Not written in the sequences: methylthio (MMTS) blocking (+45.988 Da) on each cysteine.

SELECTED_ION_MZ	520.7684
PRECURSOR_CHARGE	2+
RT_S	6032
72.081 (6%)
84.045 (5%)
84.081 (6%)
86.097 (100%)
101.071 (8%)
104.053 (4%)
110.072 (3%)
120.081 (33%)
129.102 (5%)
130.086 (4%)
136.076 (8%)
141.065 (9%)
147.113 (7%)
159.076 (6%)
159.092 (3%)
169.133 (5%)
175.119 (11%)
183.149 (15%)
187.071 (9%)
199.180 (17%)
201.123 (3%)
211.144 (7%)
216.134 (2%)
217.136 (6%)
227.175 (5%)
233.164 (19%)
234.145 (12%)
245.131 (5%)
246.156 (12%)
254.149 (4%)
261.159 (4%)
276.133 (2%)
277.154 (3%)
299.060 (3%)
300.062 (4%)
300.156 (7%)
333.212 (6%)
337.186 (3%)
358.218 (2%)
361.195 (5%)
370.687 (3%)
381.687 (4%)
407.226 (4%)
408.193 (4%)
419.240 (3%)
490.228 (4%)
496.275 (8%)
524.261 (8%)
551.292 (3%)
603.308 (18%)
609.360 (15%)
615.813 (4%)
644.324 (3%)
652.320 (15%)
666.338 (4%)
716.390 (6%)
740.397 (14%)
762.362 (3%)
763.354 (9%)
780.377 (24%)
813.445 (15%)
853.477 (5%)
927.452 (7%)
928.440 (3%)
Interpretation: LFQQYWR
How sure: secure
Runners-up: none
Chemical formula: C51H69N13O11; Mass error: -1.6 ppm; Bond coverage: 6 of 6; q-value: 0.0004; Order not shown by the fragments: none
Annotation: 175.119 is y1 +R | 361.195 is y2 +W | 524.261 is y3 +Y | 652.320 is y4 +Q | 780.377 is y5 +Q | 927.452 is y6 +F | 261.159 is b2 +LF | 763.354 is y5-NH3 | 233.164 is a2 | 276.133 is int(FQ) | 84.045 is imm Q-NH3 | 86.097 is imm L/I | 101.071 is imm Q | 120.081 is imm F | 136.076 is imm Y | 159.092 is imm W

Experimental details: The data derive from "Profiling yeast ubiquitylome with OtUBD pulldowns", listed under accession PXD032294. Sample species: Saccharomyces cerevisiae. Recorded for this sample: material: whole cell lysate, affinity pulldown eluate; medium: YPD; time: mid-exponential phase. The protease used was trypsin. The instrument in this experiment was Q Exactive.